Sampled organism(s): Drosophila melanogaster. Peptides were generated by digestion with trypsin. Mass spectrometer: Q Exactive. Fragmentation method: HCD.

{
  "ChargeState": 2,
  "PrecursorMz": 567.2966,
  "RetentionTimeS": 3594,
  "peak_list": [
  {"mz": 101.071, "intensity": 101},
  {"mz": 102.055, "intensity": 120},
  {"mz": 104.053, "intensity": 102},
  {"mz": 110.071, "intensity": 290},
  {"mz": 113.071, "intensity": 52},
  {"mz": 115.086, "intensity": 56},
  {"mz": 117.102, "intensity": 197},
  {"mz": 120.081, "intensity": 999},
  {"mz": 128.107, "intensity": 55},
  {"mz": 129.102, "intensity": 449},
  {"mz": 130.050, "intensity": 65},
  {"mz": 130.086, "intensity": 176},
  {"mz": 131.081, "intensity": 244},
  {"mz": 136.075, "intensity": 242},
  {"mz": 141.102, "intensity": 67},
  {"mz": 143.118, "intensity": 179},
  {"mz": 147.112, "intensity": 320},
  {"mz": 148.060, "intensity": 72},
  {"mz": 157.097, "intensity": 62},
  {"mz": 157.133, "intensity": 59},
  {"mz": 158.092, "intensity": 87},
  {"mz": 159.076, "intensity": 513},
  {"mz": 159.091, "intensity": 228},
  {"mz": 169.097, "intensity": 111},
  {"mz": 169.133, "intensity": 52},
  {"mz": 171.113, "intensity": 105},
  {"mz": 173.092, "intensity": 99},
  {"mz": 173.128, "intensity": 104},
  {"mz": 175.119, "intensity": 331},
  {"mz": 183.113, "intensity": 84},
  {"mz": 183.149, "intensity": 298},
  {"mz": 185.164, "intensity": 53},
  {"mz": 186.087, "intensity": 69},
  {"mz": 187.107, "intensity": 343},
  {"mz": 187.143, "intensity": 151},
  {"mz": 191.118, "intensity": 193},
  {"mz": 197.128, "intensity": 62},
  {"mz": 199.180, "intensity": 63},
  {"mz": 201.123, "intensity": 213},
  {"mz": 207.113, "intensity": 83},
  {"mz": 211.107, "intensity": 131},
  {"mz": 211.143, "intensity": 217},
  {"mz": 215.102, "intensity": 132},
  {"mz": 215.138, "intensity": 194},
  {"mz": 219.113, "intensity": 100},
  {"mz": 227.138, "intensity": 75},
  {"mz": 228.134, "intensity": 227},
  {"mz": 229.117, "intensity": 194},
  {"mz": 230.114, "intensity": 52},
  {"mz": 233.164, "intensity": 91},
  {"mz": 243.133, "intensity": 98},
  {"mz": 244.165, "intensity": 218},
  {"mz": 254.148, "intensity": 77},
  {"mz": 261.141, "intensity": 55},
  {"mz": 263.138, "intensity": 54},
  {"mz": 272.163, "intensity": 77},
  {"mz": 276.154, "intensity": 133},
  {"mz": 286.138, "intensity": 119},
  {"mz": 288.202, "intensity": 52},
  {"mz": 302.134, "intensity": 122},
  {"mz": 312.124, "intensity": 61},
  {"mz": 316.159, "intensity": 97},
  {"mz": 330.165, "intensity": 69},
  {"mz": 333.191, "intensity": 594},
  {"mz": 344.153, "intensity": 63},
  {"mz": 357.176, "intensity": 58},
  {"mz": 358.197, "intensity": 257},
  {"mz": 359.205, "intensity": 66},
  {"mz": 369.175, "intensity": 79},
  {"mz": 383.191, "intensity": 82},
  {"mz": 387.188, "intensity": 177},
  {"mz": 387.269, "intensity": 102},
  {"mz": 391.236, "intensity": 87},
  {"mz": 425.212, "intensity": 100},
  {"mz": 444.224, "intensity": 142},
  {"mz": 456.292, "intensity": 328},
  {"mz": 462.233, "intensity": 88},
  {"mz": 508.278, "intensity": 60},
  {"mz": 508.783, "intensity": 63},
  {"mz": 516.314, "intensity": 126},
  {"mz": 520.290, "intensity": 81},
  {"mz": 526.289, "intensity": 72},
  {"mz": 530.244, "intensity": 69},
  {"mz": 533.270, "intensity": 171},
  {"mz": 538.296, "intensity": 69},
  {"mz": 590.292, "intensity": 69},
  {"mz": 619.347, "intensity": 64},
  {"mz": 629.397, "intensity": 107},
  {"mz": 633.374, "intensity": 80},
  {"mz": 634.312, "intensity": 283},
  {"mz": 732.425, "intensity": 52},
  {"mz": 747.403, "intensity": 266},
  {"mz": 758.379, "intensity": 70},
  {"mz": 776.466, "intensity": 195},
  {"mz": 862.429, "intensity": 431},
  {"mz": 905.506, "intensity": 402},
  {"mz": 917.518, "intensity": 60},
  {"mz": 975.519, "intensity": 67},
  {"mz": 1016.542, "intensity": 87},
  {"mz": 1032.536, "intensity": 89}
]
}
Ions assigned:
147.112	y1
333.191	y2
462.233	y3
533.270	y4
634.312	y5
747.403	y6
862.429	y7
975.519	y8
1032.536	y9
159.076	b2
272.163	b3
387.188	b4
129.102	y1-H2O
130.086	y1-NH3
444.224	y3-H2O
254.148	b3-H2O
369.175	b4-H2O
131.081	a2
244.165	a3
286.138	internal-GLD
302.134	internal-TAE
330.165	internal-DLT
102.055	immonium E
159.091	immonium W
Likeliest peptide: TGLDLTAEWK
Estimated probability: 99%
Modifications: none | Calculated mass: 1132.5764 Da | Precursor mass error: +1.9 ppm | Explained intensity: 34% | Bond coverage: 9 of 9 | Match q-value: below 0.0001